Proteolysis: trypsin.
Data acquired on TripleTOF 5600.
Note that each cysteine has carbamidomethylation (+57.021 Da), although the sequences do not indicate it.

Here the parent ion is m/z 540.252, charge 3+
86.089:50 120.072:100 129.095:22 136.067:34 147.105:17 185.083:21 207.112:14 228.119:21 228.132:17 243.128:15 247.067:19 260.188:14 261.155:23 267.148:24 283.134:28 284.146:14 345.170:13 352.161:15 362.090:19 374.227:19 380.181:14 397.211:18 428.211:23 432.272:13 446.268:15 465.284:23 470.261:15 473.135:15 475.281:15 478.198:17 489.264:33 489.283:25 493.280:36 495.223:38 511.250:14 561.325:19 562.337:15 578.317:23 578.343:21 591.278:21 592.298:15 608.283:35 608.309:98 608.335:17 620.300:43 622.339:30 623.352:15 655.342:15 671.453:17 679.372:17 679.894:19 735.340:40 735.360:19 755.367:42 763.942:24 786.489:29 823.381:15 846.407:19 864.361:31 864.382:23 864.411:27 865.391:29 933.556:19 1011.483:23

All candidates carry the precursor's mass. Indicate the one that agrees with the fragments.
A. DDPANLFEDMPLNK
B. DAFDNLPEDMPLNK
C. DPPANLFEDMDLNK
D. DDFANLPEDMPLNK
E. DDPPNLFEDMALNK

C, namely DPPANLFEDMDLNK.

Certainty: 0.99
Annotation: y2+ at 261.155; b5-NH3+ at 478.198; y4+ at 489.264; PPANL internal at 493.280; b5+ at 495.223; b6-NH3+ at 591.278; b6+ at 608.309; y5+ at 620.300; y6+ at 735.340; b7+ at 755.367; y7+ at 864.382